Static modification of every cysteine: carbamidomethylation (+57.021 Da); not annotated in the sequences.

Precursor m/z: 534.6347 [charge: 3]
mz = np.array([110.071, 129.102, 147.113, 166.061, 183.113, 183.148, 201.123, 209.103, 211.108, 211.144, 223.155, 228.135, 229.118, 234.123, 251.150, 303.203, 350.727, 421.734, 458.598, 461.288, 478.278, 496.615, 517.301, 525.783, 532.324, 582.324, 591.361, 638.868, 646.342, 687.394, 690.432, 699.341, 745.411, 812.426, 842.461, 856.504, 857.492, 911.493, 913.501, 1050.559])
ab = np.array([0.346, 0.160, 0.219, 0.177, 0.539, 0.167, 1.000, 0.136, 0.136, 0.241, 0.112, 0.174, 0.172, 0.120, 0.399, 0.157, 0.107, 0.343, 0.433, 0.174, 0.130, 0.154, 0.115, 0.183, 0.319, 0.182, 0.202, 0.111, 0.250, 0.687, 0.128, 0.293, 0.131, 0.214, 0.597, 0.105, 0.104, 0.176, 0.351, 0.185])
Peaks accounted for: 147.113 (y1+ +K); 303.203 (y3+ +GV); 517.301 (y5+ +VD); 646.342 (y6+ +E); 745.411 (y7+ +V); 842.461 (y8+ +P); 421.734 (y8++); 913.501 (y9+ +A); 1050.559 (y10+ +H); 525.783 (y10++); 582.324 (y11++ +L); 638.868 (y12++ +L); 687.394 (y13++ +P); 458.598 (y13+++); 229.118 (b2+ +EV); 857.492 (b8+); 129.102 (y1-H2O+); 211.108 (b2-H2O+); 201.123 (a2+); 183.148 (int. PL-CO); 209.103 (int. HA); 211.144 (int. PL); 223.155 (int. LH-CO); 251.150 (int. LH); 461.288 (int. PLLH); 532.324 (int. PLLHA); 110.071 (imm H)
Leading candidate: EVPLLHAPVEVDGVK 0.99
Modified residues: none
Bond coverage: 11 of 14
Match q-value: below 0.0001
Measured neutral mass: 1600.882 Da
Residues the ladder does not order: E1-V2, V11-D12, G13-V14

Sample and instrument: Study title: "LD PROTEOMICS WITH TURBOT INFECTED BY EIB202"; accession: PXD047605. Sample species: Scophthalmus maximus. Sample details: material: liver lipid droplets; time: 48 hours post-injection; treatment: PBS injection (control). Proteins were subjected to digestion with trypsin. Instrument: Q Exactive HF (fragmentation by HCD).